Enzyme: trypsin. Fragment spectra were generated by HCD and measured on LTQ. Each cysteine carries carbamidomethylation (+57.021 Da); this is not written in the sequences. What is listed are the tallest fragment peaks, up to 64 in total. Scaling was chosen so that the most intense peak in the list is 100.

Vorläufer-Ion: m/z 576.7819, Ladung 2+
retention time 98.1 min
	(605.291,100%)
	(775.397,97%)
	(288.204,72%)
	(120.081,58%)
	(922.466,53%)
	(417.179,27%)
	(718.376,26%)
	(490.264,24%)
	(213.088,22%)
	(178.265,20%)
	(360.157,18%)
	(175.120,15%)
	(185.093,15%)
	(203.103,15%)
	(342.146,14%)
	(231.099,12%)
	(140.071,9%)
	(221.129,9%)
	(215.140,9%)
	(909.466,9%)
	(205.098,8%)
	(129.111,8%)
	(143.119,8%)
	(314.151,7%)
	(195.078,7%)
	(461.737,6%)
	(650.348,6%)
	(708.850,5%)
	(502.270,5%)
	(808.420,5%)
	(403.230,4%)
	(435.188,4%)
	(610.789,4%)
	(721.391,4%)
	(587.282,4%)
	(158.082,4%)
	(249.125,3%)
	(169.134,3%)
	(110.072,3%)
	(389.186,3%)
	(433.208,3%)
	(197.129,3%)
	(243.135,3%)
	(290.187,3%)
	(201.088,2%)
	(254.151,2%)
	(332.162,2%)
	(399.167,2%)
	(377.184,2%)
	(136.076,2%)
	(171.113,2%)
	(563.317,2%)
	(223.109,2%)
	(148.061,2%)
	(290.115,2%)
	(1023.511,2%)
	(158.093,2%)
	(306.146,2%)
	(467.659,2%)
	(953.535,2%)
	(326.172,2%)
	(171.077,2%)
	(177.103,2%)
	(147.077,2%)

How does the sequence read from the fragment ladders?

The precursor ion (m/z 576.7819, charge 2+) has a neutral mass of 1151.549 Da.

From the C-terminus, the y series, with water plus one proton (19.018) as its origin:
y1 175.120: +156.102 = R
y2 288.204: +113.084 = L/I
y3 403.230: +115.026 = D
y4 490.264: +87.034 = S
y5 605.291: +115.027 = D
y6 718.376: +113.085 = L/I
y7 775.397: +57.021 = G
y8 922.466: +147.069 = F
y9 1023.511: +101.045 = T
The whole peptide (MH+) lies 129.05 above the last y ion, matching E

b series | from N-terminus | start H+ (1.007):
b2 231.099: +230.092 = a gap, perhaps E + T, or M + V
b4 435.188: +204.089 = a gap, perhaps F + G

The peptide in the match is ETFGIDSDIR, at 1151.546 Da by calculation. Note that the steps do not separate L from I.

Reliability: 99%
Ion assignments: y1+ 175.12, y2+ 288.20, y3+ 403.23, y4+ 490.26, y5+ 605.29, y6+ 718.38, y7+ 775.40, y8+ 922.47, y8++ 461.74, y9+ 1023.51, b2+ 231.10, b4+ 435.19, y1-NH3+ 158.09, y5-H2O+ 587.28, b2-H2O+ 213.09, b3-H2O+ 360.16, b4-H2O+ 417.18, a2+ 203.10, internal-GI-CO 143.12, internal-GI 171.11, internal-FG-CO 177.10, internal-FG 205.10, internal-TF-CO 221.13, internal-TF 249.13, internal-TFG 306.15, internal-FGID 433.21, F immonium 120.08